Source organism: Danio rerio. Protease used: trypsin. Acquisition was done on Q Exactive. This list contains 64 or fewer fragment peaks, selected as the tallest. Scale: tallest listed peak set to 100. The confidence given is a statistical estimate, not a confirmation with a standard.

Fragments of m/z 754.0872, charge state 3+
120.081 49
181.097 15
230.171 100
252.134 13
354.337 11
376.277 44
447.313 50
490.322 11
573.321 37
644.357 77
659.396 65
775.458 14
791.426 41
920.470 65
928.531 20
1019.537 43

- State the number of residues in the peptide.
  It has 18 residues.

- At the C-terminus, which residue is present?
  Lysine [K].

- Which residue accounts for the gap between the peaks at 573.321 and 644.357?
  Between the peaks lies a gap of 71.036, matching alanine (A), for which the residue mass is 71.037.

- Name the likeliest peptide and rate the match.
  (+229.16)-ASGQAFEVILSPTAPDAK(+229.16), confident

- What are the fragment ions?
  230.171: cleaved tag | 644.357: b5 | 659.396: y4 | 920.470: b7 | 447.313: y2 | 120.081: imm F | 376.277: y1 | 1019.537: b8 | 791.426: b6 | 573.321: b4 | 928.531: y7